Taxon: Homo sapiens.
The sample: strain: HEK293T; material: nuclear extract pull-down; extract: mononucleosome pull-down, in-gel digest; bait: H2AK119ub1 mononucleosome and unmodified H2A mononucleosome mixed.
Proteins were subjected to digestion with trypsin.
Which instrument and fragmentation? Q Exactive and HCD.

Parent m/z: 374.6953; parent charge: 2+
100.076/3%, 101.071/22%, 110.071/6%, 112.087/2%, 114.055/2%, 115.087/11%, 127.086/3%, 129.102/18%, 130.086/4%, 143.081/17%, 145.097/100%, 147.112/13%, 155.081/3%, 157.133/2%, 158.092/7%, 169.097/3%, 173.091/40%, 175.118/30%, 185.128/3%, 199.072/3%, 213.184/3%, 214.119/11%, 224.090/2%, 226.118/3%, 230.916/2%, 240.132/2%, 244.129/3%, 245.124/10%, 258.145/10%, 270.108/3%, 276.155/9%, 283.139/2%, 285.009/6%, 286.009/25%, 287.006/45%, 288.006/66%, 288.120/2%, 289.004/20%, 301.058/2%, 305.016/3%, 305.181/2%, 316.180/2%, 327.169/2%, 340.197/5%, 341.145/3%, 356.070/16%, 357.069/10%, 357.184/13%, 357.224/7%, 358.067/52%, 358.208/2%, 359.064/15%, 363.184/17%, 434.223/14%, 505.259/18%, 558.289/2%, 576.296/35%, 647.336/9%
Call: TAAAASEK (secure)
Bond coverage: 7 of 7
Source protein: Leydig cell tumor 10 kDa protein homolog (C19orf53, Q9UNZ5)
Taxon: Homo sapiens
Stretches of unproven order: none
Fragment ions: 145.097: a2, 173.091: b2, 576.296: y6, 505.259: y5, 129.102: y1-H2O, 363.184: y3, 434.223: y4, 147.112: y1, 214.119: internal AAA, 258.145: y2-H2O, 276.155: y2, 647.336: y7, 130.086: y1-NH3, 244.129: b3, 270.108: internal ASE-H2O, 226.118: b3-H2O, 155.081: b2-H2O, 558.289: y6-H2O, 288.120: internal ASE